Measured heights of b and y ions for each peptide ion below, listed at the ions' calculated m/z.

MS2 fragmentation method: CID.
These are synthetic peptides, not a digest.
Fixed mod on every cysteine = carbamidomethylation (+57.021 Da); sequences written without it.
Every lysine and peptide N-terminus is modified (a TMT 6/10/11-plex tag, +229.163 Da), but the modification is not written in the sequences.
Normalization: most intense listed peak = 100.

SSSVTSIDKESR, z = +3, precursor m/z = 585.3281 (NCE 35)
175.119	2	y1
262.151	33	y2
317.202	2	b1
374.729	43	y4²⁺
391.194	1	y3
404.234	1	b2
432.243	3	y5²⁺
488.785	4	y6²⁺
491.266	7	b3
532.301	4	y7²⁺
590.335	5	b4
632.359	2	y9²⁺
675.875	1	y10²⁺
682.395	11	b9²⁺
691.382	6	b5
719.391	7	y11²⁺
746.917	100	b10²⁺
748.451	18	y4
778.414	6	b6
790.433	20	b11²⁺
863.478	2	y5
891.498	1	b7
1006.525	24	b8

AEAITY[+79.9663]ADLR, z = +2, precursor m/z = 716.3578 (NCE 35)
288.203	62	y2
301.207	9	b1
403.230	3	y3
430.250	26	b2
474.267	5	y4
501.287	20	b3
566.258	1	y9²⁺
614.371	27	b4
818.344	13	y6
931.428	12	y7
958.448	6	b6
1002.466	22	y8
1029.486	7	b7
1131.508	5	y9
1144.512	100	b8
1257.597	16	b9

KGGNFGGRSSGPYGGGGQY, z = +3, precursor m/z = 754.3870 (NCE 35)
351.239	3	b3²⁺
408.261	7	b4²⁺
481.795	7	b5²⁺
510.306	7	b6²⁺
538.226	7	y6
587.428	7	b1
616.867	7	b8²⁺
660.383	3	b9²⁺
703.899	10	b10²⁺
723.823	14	y15²⁺
732.410	14	b11²⁺
780.936	10	b12²⁺
798.342	7	y8
815.514	3	b4
855.363	10	y9
862.468	79	b13²⁺
890.978	28	b14²⁺
919.489	45	b15²⁺
948.000	31	b16²⁺
962.582	34	b5
976.511	100	b17²⁺
1040.540	62	b18²⁺
1299.571	7	y14

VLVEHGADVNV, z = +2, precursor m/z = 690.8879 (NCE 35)
232.129	2	y2
329.239	2	b1
404.250	3	b5²⁺
432.761	6	b6²⁺
442.323	2	b2
468.279	7	b7²⁺
517.262	1	y5
525.793	85	b8²⁺
526.772	2	y10²⁺
541.391	4	b3
574.283	3	y6
575.327	52	b9²⁺
632.348	100	b10²⁺
670.434	9	b4
711.342	3	y7
807.493	10	b5
864.514	2	b6
935.551	4	b7
1050.578	3	b8
1052.537	1	y10
1149.646	3	b9

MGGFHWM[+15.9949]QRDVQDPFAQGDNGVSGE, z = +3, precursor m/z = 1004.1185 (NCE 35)
546.751	2	b7²⁺
562.247	2	y6
622.322	1	b4
677.274	1	y7
688.831	3	b9²⁺
734.295	5	y8
746.345	6	b10²⁺
759.381	6	b5
795.879	8	b11²⁺
859.908	21	b12²⁺
862.354	6	y9
895.901	4	y17²⁺
917.422	100	b13²⁺
933.391	8	y10
945.460	4	b6
959.930	7	y18²⁺
965.948	6	b14²⁺
1039.482	17	b15²⁺
1075.001	20	b16²⁺
1092.496	1	b7
1126.487	1	y20²⁺
1139.030	24	b17²⁺
1167.541	4	b18²⁺
1177.512	19	y12
1225.054	12	b19²⁺
1282.076	2	b20²⁺
1292.539	3	y13
1310.587	2	b21²⁺
1360.121	1	b22²⁺
1833.836	1	b13

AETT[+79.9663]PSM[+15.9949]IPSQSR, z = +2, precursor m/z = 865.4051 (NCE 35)
301.207	2	b1
430.250	7	b2
531.298	3	b3
574.294	21	y5
600.260	1	y10²⁺
650.784	3	y11²⁺
687.378	11	y6
712.312	5	b4
809.364	1	b5
834.414	82	y7
1018.499	100	y9
1043.432	3	b7
1156.516	10	b8
1300.560	3	y11

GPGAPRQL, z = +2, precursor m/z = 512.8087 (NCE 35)
260.160	6	y2
287.192	28	b1
369.716	13	y7²⁺
383.232	100	b6²⁺
384.244	29	b2
416.262	3	y3
441.266	28	b3
447.261	47	b7²⁺
584.352	3	y5
609.356	3	b5
641.373	3	y6
738.426	41	y7
765.457	5	b6